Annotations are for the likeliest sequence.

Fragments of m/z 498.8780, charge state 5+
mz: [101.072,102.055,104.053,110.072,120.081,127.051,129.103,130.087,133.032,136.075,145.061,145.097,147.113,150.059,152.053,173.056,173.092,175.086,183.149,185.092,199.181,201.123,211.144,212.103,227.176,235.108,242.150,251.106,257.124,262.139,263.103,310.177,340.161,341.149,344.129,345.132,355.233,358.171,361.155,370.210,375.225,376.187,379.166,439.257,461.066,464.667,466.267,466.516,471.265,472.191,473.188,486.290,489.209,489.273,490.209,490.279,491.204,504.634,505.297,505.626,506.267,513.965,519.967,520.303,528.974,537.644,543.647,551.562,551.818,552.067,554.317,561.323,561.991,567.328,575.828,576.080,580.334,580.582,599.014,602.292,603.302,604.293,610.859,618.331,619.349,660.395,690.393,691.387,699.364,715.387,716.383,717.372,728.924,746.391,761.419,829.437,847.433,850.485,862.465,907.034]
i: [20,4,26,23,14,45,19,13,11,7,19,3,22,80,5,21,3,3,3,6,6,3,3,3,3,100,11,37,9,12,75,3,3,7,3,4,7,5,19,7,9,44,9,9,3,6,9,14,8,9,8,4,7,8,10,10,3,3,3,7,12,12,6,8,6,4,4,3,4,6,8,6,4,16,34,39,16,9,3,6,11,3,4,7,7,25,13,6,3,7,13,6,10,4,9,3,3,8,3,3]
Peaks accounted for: 147.113 is y1 +K, 262.139 is y2 +D, 375.225 is y3 +L, 506.267 is y4 +M, 619.349 is y5 +L, 310.177 is y5 2+, 690.393 is y6 +A, 761.419 is y7 +A, 862.465 is y8 +T, 173.056 is b2 +GD, 129.103 is y1-H2O, 130.087 is y1-NH3, 145.061 is a2, 101.072 is imm. Q, 104.053 is imm. M, 110.072 is imm. H
Peptide matches:
* GDPLLDQRRLDLVHTAALMLDK [0.90]
Modifications: none
Formula: C108H184N32O33S
Calculated monoisotopic mass: 2489.3424 Da
Mass error: +4.5 ppm
Share of listed intensity explained: 19%
Bond coverage: 9 of 21
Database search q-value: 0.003
Source protein: U5 small nuclear ribonucleoprotein 200 kDa helicase (Snrnp200, Q6P4T2)
Observed mass: 2489.354 Da
Residues the ladder does not order: G1-D2, P3-H14

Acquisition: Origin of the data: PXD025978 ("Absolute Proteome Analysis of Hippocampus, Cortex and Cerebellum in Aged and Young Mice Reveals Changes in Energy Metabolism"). The sample under study is from Mus musculus. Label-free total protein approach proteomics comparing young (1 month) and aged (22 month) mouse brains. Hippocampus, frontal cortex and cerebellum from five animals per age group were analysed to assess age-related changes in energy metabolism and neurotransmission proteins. Enzymatic digestion was performed using trypsin. Acquisition details: instrument Q Exactive HF, fragmentation HCD.